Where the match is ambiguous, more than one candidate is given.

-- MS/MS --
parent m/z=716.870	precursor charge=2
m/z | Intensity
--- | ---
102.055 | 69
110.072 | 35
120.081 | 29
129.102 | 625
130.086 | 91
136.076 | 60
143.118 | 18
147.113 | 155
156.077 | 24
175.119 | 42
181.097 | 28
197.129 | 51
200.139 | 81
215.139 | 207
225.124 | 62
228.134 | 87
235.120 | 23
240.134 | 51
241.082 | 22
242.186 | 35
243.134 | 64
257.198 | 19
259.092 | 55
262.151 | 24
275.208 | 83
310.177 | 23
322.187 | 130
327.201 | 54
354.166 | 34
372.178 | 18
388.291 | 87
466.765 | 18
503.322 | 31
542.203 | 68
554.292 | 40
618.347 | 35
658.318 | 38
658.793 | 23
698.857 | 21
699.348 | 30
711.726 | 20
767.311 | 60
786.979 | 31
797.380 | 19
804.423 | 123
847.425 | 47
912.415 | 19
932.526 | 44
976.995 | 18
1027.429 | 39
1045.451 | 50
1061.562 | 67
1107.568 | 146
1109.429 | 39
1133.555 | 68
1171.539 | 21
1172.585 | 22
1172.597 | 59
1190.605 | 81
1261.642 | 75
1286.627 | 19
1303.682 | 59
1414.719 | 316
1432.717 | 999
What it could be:
1) ELEEKWDDLKK | 99%
Modifications: none
Chemical formula: C64H101N15O22
Theoretical neutral mass: 1431.7246 Da
Share of listed intensity explained: 42%
Bonds covered: 10 of 10
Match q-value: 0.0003
Protein match: Spectrin beta chain (NEMVEDRAFT_v1g165235, A7S1C0)
Residues: 1549-1559
Taxon: Nematostella vectensis
Measured neutral mass: 1431.725 Da
Order taken from the database: none
Matched peaks: 129.10 y_1-H2O, 215.14 a_2, 147.11 y_1, 804.42 y_6, 130.09 y_1-NH3, 388.29 y_3, 275.21 y_2, 1190.61 y_9, 102.06 a_1, 1061.56 y_8, 243.13 b_2, 225.12 b_2-H2O, 1172.60 y_9-H2O, 1303.68 y_10, 1045.45 b_8, 932.53 y_7, 1027.43 b_8-H2O, 618.35 y_5, 354.17 b_3-H2O, 503.32 y_4, 912.42 b_7-H2O, 797.38 b_6-H2O, 257.20 y_2-H2O, 1286.63 b_10, 372.18 b_3, 466.77 y_7^2

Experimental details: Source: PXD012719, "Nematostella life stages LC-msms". Sample source (organism): Nematostella vectensis. Proteins were cut into peptides with trypsin. The data come from Q Exactive. The peak lists were processed by MaxQuant, which moves fragments of known charge to their 1+ m/z.